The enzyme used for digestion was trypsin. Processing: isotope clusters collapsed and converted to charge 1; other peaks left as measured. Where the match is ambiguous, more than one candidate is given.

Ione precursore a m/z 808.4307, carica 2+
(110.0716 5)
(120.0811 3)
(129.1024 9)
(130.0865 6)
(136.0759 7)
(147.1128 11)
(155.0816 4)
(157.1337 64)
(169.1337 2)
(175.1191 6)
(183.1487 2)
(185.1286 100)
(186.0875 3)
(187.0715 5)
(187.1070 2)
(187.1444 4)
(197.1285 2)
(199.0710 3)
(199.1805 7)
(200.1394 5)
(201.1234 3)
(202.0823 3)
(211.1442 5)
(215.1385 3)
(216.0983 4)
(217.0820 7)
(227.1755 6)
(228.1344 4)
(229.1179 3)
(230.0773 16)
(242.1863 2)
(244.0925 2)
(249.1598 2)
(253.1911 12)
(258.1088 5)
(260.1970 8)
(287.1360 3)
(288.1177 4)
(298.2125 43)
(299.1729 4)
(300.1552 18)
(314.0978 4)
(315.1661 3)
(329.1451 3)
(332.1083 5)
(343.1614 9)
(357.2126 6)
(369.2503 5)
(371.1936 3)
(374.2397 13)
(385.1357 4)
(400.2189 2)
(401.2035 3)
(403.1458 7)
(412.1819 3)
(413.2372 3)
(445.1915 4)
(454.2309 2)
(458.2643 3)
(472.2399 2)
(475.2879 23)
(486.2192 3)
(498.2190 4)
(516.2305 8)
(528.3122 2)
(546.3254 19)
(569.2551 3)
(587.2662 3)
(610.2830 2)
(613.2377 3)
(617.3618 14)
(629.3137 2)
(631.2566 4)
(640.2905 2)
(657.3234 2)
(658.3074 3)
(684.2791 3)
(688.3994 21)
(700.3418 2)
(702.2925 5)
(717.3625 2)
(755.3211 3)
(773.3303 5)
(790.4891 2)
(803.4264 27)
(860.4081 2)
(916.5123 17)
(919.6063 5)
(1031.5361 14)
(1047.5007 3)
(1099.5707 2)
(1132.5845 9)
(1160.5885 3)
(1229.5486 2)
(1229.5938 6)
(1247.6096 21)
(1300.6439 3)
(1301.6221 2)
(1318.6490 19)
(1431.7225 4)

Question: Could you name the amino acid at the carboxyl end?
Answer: K = lysine.

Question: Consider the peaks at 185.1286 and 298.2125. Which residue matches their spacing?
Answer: The distance between the peaks is 113.0839, which fits the residue mass of leucine or isoleucine (L/I), 113.0841.

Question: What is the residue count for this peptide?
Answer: The peptide has 16 residues.

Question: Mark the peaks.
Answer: 185.1286 [b2+], 157.1337 [a2+], 298.2125 [b3+], 803.4264 [y8+], 475.2879 [y4+], 1247.6096 [y12+], 688.3994 [y7+], 546.3254 [y5+], 1318.6490 [y13+], 300.1552 [internal LAD], 916.5123 [y9+], 1031.5361 [y10+], 617.3618 [y6+], 374.2397 [y3+], 147.1128 [y1+], 129.1024 [y1-H2O+], 1132.5845 [y11+], 260.1970 [y2+], 217.0820 [internal DT], 199.1805 [internal LL-CO], 403.1458 [internal ADTD], 357.2126 [y3-NH3+], 130.0865 [y1-NH3+], 227.1755 [internal LL], 1229.5938 [y12-H2O+], 200.1394 [internal NL-CO], 258.1088 [internal DAA], 187.0715 [internal AD], 332.1083 [internal DTD], 369.2503 [b4+], 216.0983 [internal TN], 288.1177 [internal ADT], 1431.7225 [y14+], 314.0978 [internal DTD-H2O], 228.1344 [internal NL], 445.1915 [internal DTDI], 401.2035 [internal LADT], 287.1360 [internal ATN], 329.1451 [internal DAAA], 458.2643 [y4-NH3+], 229.1179 [internal DI], 201.1234 [internal DI-CO], 199.0710 [internal DT-H2O], 315.1661 [internal AAAT], 1300.6439 [y13-H2O+], 371.1936 [internal IDAA], 413.2372 [internal LLAD], 400.2189 [internal ATNL], 528.3122 [y5-H2O+], 1301.6221 [y13-NH3+], 242.1863 [y2-H2O+]

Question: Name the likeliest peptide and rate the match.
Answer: ALLADTDIDAAATNLK
Estimated probability: 0.99